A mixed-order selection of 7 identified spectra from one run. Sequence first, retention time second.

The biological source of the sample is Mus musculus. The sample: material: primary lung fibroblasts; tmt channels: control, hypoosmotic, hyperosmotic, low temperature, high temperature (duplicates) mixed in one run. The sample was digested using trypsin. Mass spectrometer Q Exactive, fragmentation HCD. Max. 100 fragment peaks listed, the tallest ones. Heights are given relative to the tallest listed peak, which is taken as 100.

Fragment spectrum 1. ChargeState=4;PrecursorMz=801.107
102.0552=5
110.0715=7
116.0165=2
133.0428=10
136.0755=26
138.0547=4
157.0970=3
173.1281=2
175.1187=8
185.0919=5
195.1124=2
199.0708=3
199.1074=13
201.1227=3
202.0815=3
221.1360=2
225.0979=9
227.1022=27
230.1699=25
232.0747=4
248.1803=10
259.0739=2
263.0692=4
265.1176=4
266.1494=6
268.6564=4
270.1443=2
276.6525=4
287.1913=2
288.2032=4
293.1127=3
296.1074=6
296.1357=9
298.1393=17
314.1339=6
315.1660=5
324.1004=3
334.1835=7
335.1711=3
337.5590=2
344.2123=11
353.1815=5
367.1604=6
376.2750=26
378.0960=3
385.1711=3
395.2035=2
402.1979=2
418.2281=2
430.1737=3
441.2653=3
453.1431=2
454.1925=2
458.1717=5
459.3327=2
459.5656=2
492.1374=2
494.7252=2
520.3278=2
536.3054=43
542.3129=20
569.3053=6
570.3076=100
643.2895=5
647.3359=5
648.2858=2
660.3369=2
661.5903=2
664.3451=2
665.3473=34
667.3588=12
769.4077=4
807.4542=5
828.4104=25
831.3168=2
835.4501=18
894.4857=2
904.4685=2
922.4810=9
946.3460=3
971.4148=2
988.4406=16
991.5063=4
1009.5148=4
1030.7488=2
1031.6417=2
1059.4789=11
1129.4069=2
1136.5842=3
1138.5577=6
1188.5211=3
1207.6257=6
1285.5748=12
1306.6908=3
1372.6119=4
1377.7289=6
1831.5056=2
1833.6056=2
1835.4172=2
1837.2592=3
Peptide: [TMT6plex]-GGPEPPASSEM[Oxidation]DDNSLSPEAC[Carbamidomethyl]YEC[Carbamidomethyl]K[TMT6plex] [very strong, 99%]
Labelled peaks:
* 102.0552 = imm E
* 133.0428 = imm C(cam)
* 136.0755 = imm Y
* 157.0970 = SP-CO internal
* 173.1281 = SL-CO internal
* 185.0919 = SP internal
* 195.1124 = PP internal
* 199.1074 = PE-CO internal
* 201.1227 = SL internal
* 202.0815 = NS internal
* 227.1022 = PE internal
* 230.1699 = intact tag
* 232.0747 = AC[Carbamidomethyl] internal
* 263.0692 = M[Oxidation]D internal
* 265.1176 = YE-CO internal
* 266.1494 = PPA internal
* 268.6564 = y2^2
* 287.1913 = b1
* 293.1127 = YE internal
* 296.1074 = C[Carbamidomethyl]Y-CO internal
* 298.1393 = PEA internal
* 314.1339 = SPE internal
* 315.1660 = NSL internal
* 324.1004 = C[Carbamidomethyl]Y internal
* 344.2123 = b2
* 353.1815 = PPAS internal
* 376.2750 = y1
* 378.0960 = M[Oxidation]DD internal
* 385.1711 = SPEA internal
* 402.1979 = NSLS internal
* 441.2653 = b3
* 453.1431 = C[Carbamidomethyl]YE internal
* 458.1717 = PEAC[Carbamidomethyl] internal
* 492.1374 = M[Oxidation]DDN internal
* 494.7252 = y5^2
* 536.3054 = y2
* 542.3129 = a4
* 570.3076 = b4
* 643.2895 = y8^2
* 647.3359 = y3-H2O
* 665.3473 = y3
* 667.3588 = b5
* 807.4542 = a7
* 828.4104 = y4
* 835.4501 = b7
* 894.4857 = a8
* 904.4685 = b8-H2O
* 922.4810 = b8
* 971.4148 = y5-NH3
* 988.4406 = y5
* 991.5063 = b9-H2O
* 1009.5148 = b9
* 1059.4789 = y6
* 1138.5577 = b10
* 1188.5211 = y7
* 1372.6119 = y9
Retention time: 83.4 min

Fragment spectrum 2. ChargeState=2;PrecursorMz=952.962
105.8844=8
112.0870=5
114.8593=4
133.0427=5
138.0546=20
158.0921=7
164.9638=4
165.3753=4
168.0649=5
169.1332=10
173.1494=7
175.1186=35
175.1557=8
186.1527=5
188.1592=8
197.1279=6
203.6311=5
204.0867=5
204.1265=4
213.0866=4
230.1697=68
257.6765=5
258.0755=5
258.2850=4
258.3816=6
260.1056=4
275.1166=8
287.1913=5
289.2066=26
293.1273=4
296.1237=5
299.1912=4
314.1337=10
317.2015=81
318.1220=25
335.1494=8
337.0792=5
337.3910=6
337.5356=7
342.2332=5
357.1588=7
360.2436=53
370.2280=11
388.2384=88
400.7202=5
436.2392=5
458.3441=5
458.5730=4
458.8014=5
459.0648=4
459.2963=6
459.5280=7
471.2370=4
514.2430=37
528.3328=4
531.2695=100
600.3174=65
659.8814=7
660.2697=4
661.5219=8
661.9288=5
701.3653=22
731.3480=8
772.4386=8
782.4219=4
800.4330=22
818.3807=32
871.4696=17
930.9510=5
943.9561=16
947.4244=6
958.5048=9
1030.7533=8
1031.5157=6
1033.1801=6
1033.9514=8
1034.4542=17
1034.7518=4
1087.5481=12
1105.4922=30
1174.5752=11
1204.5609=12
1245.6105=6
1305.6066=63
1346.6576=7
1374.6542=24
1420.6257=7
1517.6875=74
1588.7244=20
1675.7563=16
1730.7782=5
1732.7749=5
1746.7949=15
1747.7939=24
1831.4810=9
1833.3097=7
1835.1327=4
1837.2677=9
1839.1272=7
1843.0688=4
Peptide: [TMT6plex]-SAPDTVASESAEPVC[Carbamidomethyl]R [very strong, 99%]
Labelled peaks:
* 112.0870 = imm R-NH3
* 133.0427 = imm C(cam)
* 158.0921 = y1-NH3
* 169.1332 = PV-CO internal
* 175.1186 = y1
* 197.1279 = PV internal
* 213.0866 = PD internal
* 230.1697 = intact tag
* 260.1056 = VC[Carbamidomethyl] internal
* 289.2066 = a1
* 296.1237 = PDT-H2O internal
* 314.1337 = PDT internal
* 317.2015 = b1
* 318.1220 = y2-NH3
* 335.1494 = y2
* 357.1588 = PVC[Carbamidomethyl] internal
* 360.2436 = a2
* 370.2280 = b2-H2O
* 388.2384 = b2
* 514.2430 = y4-NH3
* 531.2695 = y4
* 600.3174 = b4
* 701.3653 = b5
* 731.3480 = y6
* 772.4386 = a6
* 782.4219 = b6-H2O
* 800.4330 = b6
* 818.3807 = y7
* 871.4696 = b7
* 943.9561 = precursor-H2O^2
* 947.4244 = y8
* 958.5048 = b8
* 1034.4542 = y9
* 1087.5481 = b9
* 1105.4922 = y10
* 1174.5752 = b10
* 1204.5609 = y11
* 1245.6105 = b11
* 1305.6066 = y12
* 1346.6576 = a12
* 1374.6542 = b12
* 1420.6257 = y13
* 1517.6875 = y14
* 1588.7244 = y15
Retention time: 56.4 min

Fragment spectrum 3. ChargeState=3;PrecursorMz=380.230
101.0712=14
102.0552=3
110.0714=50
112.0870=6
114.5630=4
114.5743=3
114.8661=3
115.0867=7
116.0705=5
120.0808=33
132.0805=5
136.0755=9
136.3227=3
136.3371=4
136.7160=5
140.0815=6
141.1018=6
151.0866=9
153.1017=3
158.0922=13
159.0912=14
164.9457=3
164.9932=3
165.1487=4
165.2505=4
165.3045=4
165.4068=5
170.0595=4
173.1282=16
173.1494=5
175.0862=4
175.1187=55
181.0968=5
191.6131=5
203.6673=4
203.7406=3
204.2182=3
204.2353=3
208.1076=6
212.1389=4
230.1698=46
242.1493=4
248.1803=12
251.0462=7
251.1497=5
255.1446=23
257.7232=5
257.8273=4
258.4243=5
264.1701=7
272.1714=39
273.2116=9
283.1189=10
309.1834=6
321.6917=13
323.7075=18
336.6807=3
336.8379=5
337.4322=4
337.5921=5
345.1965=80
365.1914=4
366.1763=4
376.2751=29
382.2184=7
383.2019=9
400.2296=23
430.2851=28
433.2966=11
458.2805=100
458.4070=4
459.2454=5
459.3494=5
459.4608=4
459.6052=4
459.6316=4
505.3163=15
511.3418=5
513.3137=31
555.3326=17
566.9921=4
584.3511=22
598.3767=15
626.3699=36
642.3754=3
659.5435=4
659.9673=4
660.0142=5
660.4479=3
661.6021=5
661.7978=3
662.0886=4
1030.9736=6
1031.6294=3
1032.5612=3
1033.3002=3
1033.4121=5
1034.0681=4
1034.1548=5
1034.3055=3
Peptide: [TMT6plex]-DLPAIQPR [very strong, 99%]
Labelled peaks:
* 101.0712 = imm Q
* 112.0870 = imm R-NH3
* 158.0922 = y1-NH3
* 175.1187 = y1
* 230.1698 = intact tag
* 242.1493 = IQ internal
* 255.1446 = y2-NH3
* 272.1714 = y2
* 345.1965 = b1
* 382.2184 = y3-H2O
* 383.2019 = y3-NH3
* 400.2296 = y3
* 430.2851 = a2
* 458.2805 = b2
* 513.3137 = y4
* 555.3326 = b3
* 584.3511 = y5
* 598.3767 = a4
* 626.3699 = b4
Retention time: 77.5 min

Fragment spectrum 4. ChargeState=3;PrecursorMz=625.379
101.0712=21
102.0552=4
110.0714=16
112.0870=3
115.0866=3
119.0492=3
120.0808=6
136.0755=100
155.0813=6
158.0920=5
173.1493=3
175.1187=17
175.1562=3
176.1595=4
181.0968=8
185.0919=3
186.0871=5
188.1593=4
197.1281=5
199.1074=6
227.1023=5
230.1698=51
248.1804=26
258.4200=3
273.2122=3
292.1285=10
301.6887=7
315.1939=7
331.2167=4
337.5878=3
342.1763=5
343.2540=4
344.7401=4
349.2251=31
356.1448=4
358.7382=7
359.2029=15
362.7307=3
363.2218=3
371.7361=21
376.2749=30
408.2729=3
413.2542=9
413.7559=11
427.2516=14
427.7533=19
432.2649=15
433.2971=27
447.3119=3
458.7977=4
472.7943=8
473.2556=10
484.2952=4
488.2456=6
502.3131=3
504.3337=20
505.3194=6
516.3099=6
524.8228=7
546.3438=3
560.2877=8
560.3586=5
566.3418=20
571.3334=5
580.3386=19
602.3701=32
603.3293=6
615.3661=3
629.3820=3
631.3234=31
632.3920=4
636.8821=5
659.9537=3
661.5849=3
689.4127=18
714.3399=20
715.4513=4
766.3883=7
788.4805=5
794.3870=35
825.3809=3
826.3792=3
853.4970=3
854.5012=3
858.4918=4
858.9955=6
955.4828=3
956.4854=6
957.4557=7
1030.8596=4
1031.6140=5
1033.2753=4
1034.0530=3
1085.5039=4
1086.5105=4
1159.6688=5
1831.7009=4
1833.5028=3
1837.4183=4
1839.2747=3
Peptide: [TMT6plex]-K[TMT6plex]EVESQLPEK[TMT6plex] [very strong, 99%]
Labelled peaks:
* 101.0712 = imm Q
* 102.0552 = imm E
* 230.1698 = intact tag
* 301.6887 = y3^2
* 349.2251 = y4-H2O^2
* 358.7382 = b2^2
* 376.2749 = y1
* 408.2729 = b3^2
* 413.2542 = y5-H2O^2
* 472.7943 = b4^2
* 505.3194 = y2
* 516.3099 = b5^2
* 571.3334 = b6-H2O^2
* 580.3386 = b6^2
* 602.3701 = y3
* 636.8821 = b7^2
* 715.4513 = y4
* 1031.6140 = b5
* 1159.6688 = b6
Retention time: 73.5 min

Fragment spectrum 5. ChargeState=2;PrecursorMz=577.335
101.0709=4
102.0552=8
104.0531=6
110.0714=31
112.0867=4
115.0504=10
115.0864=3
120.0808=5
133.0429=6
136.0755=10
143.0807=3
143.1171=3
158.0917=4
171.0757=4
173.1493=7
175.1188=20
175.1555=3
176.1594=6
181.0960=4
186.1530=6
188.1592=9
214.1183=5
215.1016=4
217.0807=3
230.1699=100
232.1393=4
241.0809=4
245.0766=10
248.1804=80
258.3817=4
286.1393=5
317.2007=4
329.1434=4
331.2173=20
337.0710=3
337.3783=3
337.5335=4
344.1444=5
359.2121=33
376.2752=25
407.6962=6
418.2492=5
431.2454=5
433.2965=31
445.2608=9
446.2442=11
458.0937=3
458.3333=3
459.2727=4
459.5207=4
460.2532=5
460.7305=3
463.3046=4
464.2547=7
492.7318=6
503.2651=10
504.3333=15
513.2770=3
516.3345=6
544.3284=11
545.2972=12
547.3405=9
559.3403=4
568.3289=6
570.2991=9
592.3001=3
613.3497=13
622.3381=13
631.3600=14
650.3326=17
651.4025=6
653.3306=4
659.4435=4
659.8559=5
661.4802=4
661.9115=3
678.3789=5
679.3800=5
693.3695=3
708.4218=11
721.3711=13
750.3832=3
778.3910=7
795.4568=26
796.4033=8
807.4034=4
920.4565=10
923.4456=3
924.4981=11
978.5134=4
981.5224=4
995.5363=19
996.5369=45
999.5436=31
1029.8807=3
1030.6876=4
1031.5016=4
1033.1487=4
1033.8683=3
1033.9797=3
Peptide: [TMT6plex]-ESGFAGK[TMT6plex] [very strong, 99%]
Labelled peaks:
* 102.0552 = imm E
* 120.0808 = imm F
* 230.1699 = intact tag
* 331.2173 = a1
* 359.2121 = b1
* 376.2752 = y1
* 418.2492 = a2
* 433.2965 = y2
* 446.2442 = b2
* 503.2651 = b3
* 504.3333 = y3
* 568.3289 = precursor-H2O^2
* 622.3381 = a4
* 650.3326 = b4
* 651.4025 = y4
* 708.4218 = y5
* 721.3711 = b5
* 778.3910 = b6
* 795.4568 = y6
Retention time: 57.9 min

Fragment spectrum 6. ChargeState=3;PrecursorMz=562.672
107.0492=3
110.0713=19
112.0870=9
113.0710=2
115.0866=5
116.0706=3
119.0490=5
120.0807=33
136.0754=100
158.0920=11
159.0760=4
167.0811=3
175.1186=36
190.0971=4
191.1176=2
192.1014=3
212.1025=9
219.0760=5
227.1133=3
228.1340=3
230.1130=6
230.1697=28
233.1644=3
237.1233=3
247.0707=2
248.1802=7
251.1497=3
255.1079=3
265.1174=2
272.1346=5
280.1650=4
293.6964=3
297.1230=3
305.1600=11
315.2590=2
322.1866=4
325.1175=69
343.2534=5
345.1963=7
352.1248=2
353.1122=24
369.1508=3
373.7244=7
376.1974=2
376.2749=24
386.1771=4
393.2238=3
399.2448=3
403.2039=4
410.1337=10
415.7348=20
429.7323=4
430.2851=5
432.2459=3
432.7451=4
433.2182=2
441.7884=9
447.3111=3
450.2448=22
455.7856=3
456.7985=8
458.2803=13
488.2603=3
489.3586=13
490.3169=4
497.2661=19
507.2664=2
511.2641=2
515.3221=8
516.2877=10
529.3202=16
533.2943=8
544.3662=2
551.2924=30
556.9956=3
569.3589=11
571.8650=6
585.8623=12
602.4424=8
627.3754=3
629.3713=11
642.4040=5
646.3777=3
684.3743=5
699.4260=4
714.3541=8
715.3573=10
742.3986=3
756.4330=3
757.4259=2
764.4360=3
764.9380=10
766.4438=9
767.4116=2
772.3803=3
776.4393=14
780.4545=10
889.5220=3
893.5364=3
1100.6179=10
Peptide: [TMT6plex]-LSRPNIFILNNR [very strong, 99%]
Labelled peaks:
* 112.0870 = imm R-NH3
* 120.0807 = imm F
* 158.0920 = y1-NH3
* 175.1186 = y1
* 230.1697 = intact tag
* 272.1346 = y2-NH3
* 293.6964 = b3^2
* 315.2590 = a1
* 343.2534 = b1
* 386.1771 = y3-NH3
* 399.2448 = b5^2
* 403.2039 = y3
* 430.2851 = b2
* 455.7856 = b6^2
* 516.2877 = y4
* 529.3202 = b7^2
* 556.9956 = precursor-NH3^3
* 569.3589 = b3-NH3
* 585.8623 = b8^2
* 629.3713 = y5
* 642.4040 = b9^2
* 699.4260 = b10^2
* 776.4393 = y6
* 780.4545 = b5-NH3
* 889.5220 = y7
* 893.5364 = b6-NH3
* 1100.6179 = y9
Retention time: 115.4 min

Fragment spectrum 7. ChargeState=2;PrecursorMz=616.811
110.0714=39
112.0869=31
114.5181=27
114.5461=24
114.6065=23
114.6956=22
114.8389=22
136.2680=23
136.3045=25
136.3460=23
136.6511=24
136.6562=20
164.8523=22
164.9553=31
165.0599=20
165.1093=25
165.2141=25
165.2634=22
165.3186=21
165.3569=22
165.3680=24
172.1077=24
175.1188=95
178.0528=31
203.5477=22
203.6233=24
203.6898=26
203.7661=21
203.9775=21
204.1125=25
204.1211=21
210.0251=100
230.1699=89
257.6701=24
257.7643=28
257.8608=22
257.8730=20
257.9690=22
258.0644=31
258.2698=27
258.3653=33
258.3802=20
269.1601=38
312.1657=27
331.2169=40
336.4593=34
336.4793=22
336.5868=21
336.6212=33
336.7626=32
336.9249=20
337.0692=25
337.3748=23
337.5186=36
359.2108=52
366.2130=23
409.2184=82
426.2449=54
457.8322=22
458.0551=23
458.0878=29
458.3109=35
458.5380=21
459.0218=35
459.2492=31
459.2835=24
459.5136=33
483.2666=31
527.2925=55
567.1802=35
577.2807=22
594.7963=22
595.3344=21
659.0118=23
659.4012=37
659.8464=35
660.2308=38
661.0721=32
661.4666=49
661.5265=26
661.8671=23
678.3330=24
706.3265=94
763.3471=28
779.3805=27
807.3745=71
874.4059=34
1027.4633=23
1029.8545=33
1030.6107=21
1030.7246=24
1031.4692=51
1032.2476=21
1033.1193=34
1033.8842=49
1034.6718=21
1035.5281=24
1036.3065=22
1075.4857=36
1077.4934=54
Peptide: [TMT6plex]-ESMETPPGR [strong, 95%]
Labelled peaks:
* 112.0869 = imm R-NH3
* 175.1188 = y1
* 230.1699 = intact tag
* 312.1657 = y3-NH3
* 331.2169 = a1
* 359.2108 = b1
* 409.2184 = y4-NH3
* 426.2449 = y4
* 527.2925 = y5
* 577.2807 = b3
* 678.3330 = a4
* 706.3265 = b4
* 779.3805 = a5
* 807.3745 = b5
* 874.4059 = y8
Retention time: 41.2 min